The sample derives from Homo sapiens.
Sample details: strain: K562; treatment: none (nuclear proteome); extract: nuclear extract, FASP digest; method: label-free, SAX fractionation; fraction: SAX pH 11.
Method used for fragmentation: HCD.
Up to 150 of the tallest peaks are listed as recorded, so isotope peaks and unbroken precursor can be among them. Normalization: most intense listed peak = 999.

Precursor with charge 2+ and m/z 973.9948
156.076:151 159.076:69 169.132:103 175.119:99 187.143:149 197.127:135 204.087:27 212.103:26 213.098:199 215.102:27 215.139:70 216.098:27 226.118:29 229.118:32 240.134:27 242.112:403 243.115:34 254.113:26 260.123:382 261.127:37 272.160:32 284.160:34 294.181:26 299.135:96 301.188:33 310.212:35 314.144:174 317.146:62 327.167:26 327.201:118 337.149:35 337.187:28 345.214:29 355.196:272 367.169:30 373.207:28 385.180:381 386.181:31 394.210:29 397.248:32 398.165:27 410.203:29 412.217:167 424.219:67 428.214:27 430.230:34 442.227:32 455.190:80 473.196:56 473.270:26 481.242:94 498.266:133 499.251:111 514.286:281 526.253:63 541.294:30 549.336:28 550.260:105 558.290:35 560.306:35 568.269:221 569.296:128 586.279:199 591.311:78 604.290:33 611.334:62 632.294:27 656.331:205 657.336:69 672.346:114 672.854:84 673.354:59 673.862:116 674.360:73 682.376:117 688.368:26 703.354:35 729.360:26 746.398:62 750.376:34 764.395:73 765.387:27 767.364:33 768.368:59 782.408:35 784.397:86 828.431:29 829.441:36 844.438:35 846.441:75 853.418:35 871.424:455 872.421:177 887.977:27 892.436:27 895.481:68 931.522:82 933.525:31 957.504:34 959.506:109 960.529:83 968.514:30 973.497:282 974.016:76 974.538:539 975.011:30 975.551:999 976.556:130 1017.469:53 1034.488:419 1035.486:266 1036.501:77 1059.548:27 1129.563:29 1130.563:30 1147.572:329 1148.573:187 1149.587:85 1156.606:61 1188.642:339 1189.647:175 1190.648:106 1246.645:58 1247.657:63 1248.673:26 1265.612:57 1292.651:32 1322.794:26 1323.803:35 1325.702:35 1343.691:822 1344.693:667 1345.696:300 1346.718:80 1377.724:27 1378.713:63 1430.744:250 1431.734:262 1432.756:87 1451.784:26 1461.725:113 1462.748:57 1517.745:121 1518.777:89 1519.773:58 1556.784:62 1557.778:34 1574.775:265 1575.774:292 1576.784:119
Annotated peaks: y1 156.076; b2 159.076; PV-28 internal 169.132; TI-28 internal 187.143; PV internal 197.127; y2 213.098; TI internal 215.139; SQ internal 216.098; b3-18 242.112; b3-18 13C 243.115; b3 260.123; b3 13C 261.127; TIG internal 272.160; SPV internal 284.160; PVL internal 310.212; y3 314.144; a4 345.214; b4-18 355.196; y4-18 367.169; b4 373.207; y4 385.180; y4 13C 386.181; b5-18 412.217; b5 430.230; y5 498.266; b6-18 499.251; PVLYS internal 560.306; y6 569.296; b7-18 586.279; b7 604.290; y7 656.331; y7 13C 657.336; y13^2 672.346; PVLYSQ internal 688.368; y15-18^2 750.376; y8-17 767.364; b9-18 782.408; y8 784.397; y17^2 844.438; y9-18 853.418; y9 871.424; y9 13C 872.421; b10-18 895.481; y10-17 1017.469; y10 1034.488; y10 13C 1035.486; y11-18 1129.563; y11-17 1130.563; y11 1147.572; y11 13C 1148.573; y12 1246.645; y12 13C 1247.657; y13-18 1325.702; y13 1343.691; y13 13C 1344.693; y13 13C2 1345.696; y14 1430.744; b15-18 1431.734; y15 1517.745; y16-18 1556.784; y16-18 13C 1557.778; y16 1574.775; y16 13C 1575.774; y16 13C2 1576.784
Best match: SATIGSSPVLYSQSAIATGH
Confidence: almost certain
PTMs: none
Chemical formula: C84H135N23O30
Precursor error: +0.3 ppm
Backbone bonds with an ion: 18 of 19
Protein: Formin-binding protein 4 (FNBP4, Q8N3X1)
Position in protein: 804-823
Organism: Homo sapiens